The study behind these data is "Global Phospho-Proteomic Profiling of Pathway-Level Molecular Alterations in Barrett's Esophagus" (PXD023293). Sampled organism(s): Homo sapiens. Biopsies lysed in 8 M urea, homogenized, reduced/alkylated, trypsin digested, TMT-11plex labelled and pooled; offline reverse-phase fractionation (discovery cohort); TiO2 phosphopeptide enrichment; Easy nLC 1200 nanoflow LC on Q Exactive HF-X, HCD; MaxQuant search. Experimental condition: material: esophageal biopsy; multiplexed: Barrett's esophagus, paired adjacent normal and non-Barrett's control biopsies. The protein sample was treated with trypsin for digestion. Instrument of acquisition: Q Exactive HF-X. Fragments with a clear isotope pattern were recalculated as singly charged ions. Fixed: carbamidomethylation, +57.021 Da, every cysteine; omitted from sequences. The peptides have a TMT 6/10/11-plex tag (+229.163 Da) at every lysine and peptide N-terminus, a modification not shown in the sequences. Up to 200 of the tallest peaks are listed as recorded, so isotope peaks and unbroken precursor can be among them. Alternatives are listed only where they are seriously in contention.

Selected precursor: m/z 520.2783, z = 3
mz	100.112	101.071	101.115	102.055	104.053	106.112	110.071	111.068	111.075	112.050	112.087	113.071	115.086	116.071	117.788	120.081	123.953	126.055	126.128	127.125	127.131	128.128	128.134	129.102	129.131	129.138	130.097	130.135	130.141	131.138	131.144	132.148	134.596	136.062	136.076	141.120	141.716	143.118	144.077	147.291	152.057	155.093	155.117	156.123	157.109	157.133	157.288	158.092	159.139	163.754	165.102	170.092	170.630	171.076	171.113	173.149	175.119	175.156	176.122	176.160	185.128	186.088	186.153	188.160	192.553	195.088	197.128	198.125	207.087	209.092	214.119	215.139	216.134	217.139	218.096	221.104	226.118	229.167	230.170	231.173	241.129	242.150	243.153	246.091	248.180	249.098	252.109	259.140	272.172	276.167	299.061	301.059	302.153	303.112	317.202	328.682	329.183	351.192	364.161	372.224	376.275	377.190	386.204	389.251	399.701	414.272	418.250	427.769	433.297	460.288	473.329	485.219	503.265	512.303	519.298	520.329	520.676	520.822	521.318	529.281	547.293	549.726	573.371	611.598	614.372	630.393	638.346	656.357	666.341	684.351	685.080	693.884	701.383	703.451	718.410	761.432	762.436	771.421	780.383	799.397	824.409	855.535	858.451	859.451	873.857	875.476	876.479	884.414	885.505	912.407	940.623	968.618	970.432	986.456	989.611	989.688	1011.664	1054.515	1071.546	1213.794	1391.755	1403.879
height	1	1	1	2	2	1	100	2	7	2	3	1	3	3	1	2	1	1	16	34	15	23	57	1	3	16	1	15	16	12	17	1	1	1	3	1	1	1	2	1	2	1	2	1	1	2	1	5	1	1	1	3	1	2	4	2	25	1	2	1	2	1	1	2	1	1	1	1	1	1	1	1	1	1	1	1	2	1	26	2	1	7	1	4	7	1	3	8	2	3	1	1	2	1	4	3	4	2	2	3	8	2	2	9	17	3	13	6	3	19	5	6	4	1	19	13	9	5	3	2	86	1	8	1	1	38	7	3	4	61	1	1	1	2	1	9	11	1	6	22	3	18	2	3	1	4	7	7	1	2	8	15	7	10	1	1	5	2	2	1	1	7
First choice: STEHNMGLALTR (very high)
Monoisotopic mass: 1557.8136 Da
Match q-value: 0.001
Species: Homo sapiens
Precursor neutral mass: 1557.813 Da
Residues the ladder does not order: none
Fragment assignments:
| m/z | ion |
|---|---|
| 102.055 | immonium E |
| 104.053 | immonium M |
| 110.071 | immonium H |
| 111.075 | immonium H iso1 |
| 112.087 | immonium R-NH3 |
| 126.128 | tag reporter |
| 127.125 | tag reporter |
| 127.131 | tag reporter |
| 128.128 | tag reporter |
| 128.134 | tag reporter |
| 129.131 | tag reporter |
| 129.138 | tag reporter |
| 130.135 | tag reporter |
| 130.141 | tag reporter |
| 131.138 | tag reporter |
| 131.144 | tag reporter |
| 132.148 | tag reporter iso1 |
| 143.118 | int GL-CO |
| 157.109 | y1-H2O |
| 157.133 | int LA-CO |
| 158.092 | y1-NH3 |
| 171.113 | int GL |
| 175.119 | y1 |
| 176.122 | y1 iso1 |
| 185.128 | int LA |
| 197.128 | int LT-H2O |
| 215.139 | int LT |
| 218.096 | int NM-CO |
| 230.170 | tag ion |
| 231.173 | tag ion iso1 |
| 242.150 | int GLA |
| 243.153 | int GLA iso1 |
| 246.091 | int NM |
| 252.109 | int HN |
| 259.140 | y2-NH3 |
| 276.167 | y2 |
| 302.153 | int MGL |
| 303.112 | int NMG |
| 317.202 | b1 |
| 372.224 | y3-NH3 |
| 389.251 | y3 |
| 399.701 | b5(2+) |
| 418.250 | b2 |
| 460.288 | y4 |
| 485.219 | b7-NH3(2+) |
| 529.281 | b3-H2O |
| 547.293 | b3 |
| 573.371 | y5 |
| 630.393 | y6 |
| 656.357 | a4 |
| 666.341 | b4-H2O |
| 684.351 | b4 |
| 761.432 | y7 |
| 780.383 | b5-H2O |
| 858.451 | y8-NH3 |
| 875.476 | y8 |
| 912.407 | b6-NH3 |
| 986.456 | b7 |